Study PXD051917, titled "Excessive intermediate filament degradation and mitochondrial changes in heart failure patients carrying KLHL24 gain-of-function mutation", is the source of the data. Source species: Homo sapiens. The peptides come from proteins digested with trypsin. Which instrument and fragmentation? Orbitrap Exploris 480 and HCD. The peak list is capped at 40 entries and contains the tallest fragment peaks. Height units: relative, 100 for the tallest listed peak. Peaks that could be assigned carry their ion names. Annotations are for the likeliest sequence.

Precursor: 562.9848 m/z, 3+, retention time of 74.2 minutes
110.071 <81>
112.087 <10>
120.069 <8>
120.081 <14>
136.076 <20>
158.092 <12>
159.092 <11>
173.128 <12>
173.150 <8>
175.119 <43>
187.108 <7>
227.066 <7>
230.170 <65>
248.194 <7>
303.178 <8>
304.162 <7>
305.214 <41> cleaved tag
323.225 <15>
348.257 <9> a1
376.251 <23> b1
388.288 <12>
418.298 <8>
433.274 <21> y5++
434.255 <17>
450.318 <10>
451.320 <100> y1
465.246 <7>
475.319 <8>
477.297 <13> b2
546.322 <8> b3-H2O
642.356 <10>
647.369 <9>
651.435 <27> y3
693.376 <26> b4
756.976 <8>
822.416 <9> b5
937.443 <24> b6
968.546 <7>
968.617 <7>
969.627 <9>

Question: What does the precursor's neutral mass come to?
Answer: 1685.933 Da = 3 × (m/z − 1.00728).

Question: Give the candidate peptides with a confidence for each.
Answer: [+304.2071]-ATSEEDVSIK[+304.2071] (secure)

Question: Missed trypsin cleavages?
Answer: Missed sites: 0.

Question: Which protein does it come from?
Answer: Telomere-associated protein RIF1 (RIF1, Q5UIP0), residues 1606 to 1615.

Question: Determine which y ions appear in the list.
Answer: y1, y3 and y5.